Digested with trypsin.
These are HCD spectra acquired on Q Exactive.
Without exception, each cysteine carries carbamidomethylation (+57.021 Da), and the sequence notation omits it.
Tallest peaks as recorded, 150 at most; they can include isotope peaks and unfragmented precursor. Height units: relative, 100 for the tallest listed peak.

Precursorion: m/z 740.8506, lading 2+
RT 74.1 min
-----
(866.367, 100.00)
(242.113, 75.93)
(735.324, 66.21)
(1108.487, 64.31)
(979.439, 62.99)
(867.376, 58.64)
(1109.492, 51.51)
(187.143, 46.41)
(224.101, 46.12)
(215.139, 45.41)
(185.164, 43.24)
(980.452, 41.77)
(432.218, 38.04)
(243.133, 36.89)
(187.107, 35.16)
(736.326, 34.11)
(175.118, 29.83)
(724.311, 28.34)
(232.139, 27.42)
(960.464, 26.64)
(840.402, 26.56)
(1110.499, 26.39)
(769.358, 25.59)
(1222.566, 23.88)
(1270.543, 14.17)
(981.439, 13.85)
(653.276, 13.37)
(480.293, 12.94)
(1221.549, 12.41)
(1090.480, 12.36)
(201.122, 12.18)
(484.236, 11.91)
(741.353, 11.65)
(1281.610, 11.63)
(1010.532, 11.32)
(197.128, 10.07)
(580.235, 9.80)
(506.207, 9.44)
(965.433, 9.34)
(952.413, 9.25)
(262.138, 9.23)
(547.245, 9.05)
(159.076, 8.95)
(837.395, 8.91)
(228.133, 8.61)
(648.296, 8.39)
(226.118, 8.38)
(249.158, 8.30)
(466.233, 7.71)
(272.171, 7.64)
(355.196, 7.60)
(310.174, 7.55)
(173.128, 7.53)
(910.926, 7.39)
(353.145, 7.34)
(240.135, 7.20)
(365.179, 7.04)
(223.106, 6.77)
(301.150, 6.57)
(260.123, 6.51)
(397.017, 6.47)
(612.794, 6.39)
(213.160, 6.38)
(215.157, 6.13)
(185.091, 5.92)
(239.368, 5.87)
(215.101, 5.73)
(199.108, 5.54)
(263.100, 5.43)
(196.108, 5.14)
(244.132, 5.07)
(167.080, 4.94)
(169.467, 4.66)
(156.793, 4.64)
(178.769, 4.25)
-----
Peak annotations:
mz,ion
159.08,b2
175.12,y1
187.14,internal TI-CO
197.13,internal TI-H2O
215.14,internal TI
232.14,y2
242.11,b3-H2O
243.13,internal IE
260.12,b3
355.20,b4-H2O
432.22,y4
484.24,b5-H2O
547.25,y5
648.30,y6
735.32,y7
736.33,y7 M+1
866.37,y8
867.38,y8 M+1
979.44,y9
1090.48,y10-H2O
1108.49,y10
1109.49,y10 M+1
1110.50,y10 M+2
Putative IDs:
1. GTTIEIMSTDAEGR - firm, 99%
PTMs: none
Calculated mass: 1479.6875 Da
Precursor error: -0.6 ppm
Backbone bonds with an ion: 11 of 13
Precursor neutral mass: 1479.687 Da